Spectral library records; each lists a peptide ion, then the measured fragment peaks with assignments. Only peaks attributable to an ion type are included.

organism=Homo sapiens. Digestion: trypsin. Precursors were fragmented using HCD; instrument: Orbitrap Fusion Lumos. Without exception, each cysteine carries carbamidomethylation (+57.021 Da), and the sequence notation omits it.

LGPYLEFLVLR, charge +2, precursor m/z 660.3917
120.081 , 149 (immonium F)
127.087 , 59 (int GP-CO)
136.076 , 184 (immonium Y)
143.118 , 36 (a2)
155.082 , 124 (int GP)
158.092 , 21 (y1-NH3)
171.113 , 38 (b2)
175.119 , 207 (y1)
213.160 , 28 (int LV)
233.129 , 538 (int PY-CO)
233.165 , 28 (int FL-CO)
243.134 , 30 (int LE)
249.160 , 45 (int YL-CO)
261.124 , 324 (int PY)
261.159 , 34 (int FL)
268.165 , 54 (b3)
271.176 , 43 (y2-NH3)
277.118 , 22 (int EF)
277.155 , 23 (int YL)
288.203 , 103 (y2)
318.145 , 197 (int GPY)
370.245 , 21 (y3-NH3)
374.209 , 90 (int PYL)
387.272 , 123 (y3)
390.203 , 49 (int LEF)
403.234 , 163 (a4)
431.229 , 68 (b4)
500.357 , 157 (y4)
503.250 , 39 (int PYLE)
575.337 , 105 (y9^2+)
647.425 , 513 (y5)
758.458 , 62 (y6-H2O)
776.468 , 930 (y6)
889.552 , 999 (y7)
1052.615 , 501 (y8)
1149.668 , 112 (y9)
1206.689 , 149 (y10)
Estimated confidence: 0.99

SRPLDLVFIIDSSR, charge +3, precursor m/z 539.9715
120.081 , 555 (immonium F)
158.093 , 42 (y1-NH3)
175.119 , 126 (y1)
183.150 , 59 (int PL-CO)
199.181 , 125 (int II-CO)
201.124 , 57 (int LD-CO)
211.144 , 34 (int PL)
219.149 , 29 (int VF-CO)
227.114 , 39 (b2-NH3)
227.176 , 71 (int II)
229.119 , 41 (int LD)
233.165 , 230 (int FI-CO)
244.140 , 30 (b2)
245.125 , 36 (y2-NH3)
247.144 , 37 (int VF)
261.160 , 94 (int FI)
262.151 , 34 (y2)
326.171 , 36 (int PLD)
341.698 , 39 (b6^2+)
342.203 , 53 (int LDL)
349.183 , 463 (y3)
391.234 , 50 (b7^2+)
447.182 , 45 (y4-NH3)
464.211 , 492 (y4)
464.767 , 37 (b8^2+)
569.305 , 651 (b5)
577.295 , 999 (y5)
654.396 , 39 (a6)
682.390 , 795 (b6)
690.379 , 484 (y6)
753.462 , 225 (a7)
781.458 , 747 (b7)
819.434 , 27 (y7-H2O)
837.448 , 598 (y7)
900.533 , 151 (a8)
928.527 , 471 (b8)
1013.611 , 51 (a9)
1041.611 , 96 (b9)
Estimated confidence: 0.99